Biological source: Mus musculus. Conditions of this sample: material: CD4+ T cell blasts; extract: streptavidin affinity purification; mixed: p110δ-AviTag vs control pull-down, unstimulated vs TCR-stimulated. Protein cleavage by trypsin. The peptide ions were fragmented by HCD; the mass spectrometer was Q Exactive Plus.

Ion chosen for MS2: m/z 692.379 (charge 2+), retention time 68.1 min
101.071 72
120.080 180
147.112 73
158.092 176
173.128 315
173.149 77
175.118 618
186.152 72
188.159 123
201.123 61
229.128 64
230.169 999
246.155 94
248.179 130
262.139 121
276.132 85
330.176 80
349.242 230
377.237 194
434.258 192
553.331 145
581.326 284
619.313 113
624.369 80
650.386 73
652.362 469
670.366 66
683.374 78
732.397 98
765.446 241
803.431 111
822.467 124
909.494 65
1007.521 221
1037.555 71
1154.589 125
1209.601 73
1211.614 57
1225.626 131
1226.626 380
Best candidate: (tmt)-FGFAIGSQTAR 0.99
Chemical formula: C60[13C]4H99N16[15N]O17; Bonds covered: 10 of 10; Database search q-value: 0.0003; Protein's organism: Mus musculus
Assigned peaks: y1 (175.118); y2 (246.155); y6 (619.313); y7 (732.397); y8 (803.431); y10 (1007.521); b1 (377.237); b2 (434.258); b3 (581.326); b4 (652.362); b5 (765.446); b6 (822.467); b7 (909.494); b8 (1037.555); y1-NH3 (158.092); y2-NH3 (229.128); y3-NH3 (330.176); a1 (349.242); a3 (553.331); a4 (624.369); parent-H2O^2 (683.374); internal GFA (276.132); imm. Q (101.071); imm. F (120.080); whole tag (230.169)